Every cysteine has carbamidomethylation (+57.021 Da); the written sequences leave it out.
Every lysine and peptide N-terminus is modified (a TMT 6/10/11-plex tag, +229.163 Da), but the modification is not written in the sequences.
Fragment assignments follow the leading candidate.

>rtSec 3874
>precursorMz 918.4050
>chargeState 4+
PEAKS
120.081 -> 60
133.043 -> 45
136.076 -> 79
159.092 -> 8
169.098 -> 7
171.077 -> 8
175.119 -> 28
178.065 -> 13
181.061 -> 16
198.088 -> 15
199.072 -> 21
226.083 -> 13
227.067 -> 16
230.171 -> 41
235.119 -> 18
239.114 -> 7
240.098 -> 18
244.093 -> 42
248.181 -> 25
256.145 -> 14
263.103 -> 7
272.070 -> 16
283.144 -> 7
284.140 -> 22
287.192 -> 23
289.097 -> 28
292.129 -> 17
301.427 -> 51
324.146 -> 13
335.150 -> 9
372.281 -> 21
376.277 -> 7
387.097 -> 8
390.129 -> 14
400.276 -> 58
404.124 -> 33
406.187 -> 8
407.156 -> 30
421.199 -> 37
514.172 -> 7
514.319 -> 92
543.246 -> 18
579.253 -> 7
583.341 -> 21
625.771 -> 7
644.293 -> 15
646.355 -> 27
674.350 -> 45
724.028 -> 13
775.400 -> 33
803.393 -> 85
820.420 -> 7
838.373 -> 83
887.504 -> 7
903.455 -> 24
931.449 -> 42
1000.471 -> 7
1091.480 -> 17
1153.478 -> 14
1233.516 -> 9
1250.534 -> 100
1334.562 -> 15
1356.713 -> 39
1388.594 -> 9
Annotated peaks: y1 at 175.119; y2 at 335.150; y3 at 406.187; y4 at 543.246; y5 at 644.293; y7 at 838.373; y10 at 1153.478; y11 at 1250.534; y11++ at 625.771; b1 at 287.192; b2 at 400.276; b3 at 514.319; b4 at 674.350; b5 at 803.393; b6 at 931.449; b7 at 1091.480; b9 at 1334.562; y11-NH3 at 1233.516; a2 at 372.281; a4 at 646.355; a5 at 775.400; a6 at 903.455; internal PA at 169.098; internal HP at 235.119; internal HT at 239.114; internal QD at 244.093; internal PW-CO at 256.145; internal DF at 263.103; internal PW at 284.140; internal QC at 289.097; internal YQ at 292.129; internal WH at 324.146; internal NCE at 404.124; internal YQD at 407.156; internal PWH at 421.199; imm. F at 120.081; imm. C(cam) at 133.043; imm. Y at 136.076; imm. W at 159.092; intact tag at 230.171
Sequence: GLNCEQCQDFYQDLPWHPAEDGHTHACR
Certainty: 99%
Modifications: only the fixed ones
Share of listed intensity explained: 78%
From protein: Laminin subunit beta-2 (Lamb2, Q61292)
Taxon: Mus musculus
Residues whose order the peaks leave open: Q8-D9, F10-H17, A19-D21, G22-H23

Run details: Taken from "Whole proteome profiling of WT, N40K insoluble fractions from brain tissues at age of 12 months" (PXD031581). The sample was obtained from Mus musculus. Recorded for this sample: run type: fraction series; material: hippocampus; time: 12 months of age; extract: RIPA-insoluble fraction (8 M urea, 2% SDS); tmt mix: wild type and N40K transgenic; fraction: 33. Protease: trypsin. The fragmentation method was HCD, and the measurements were made on Q Exactive HF.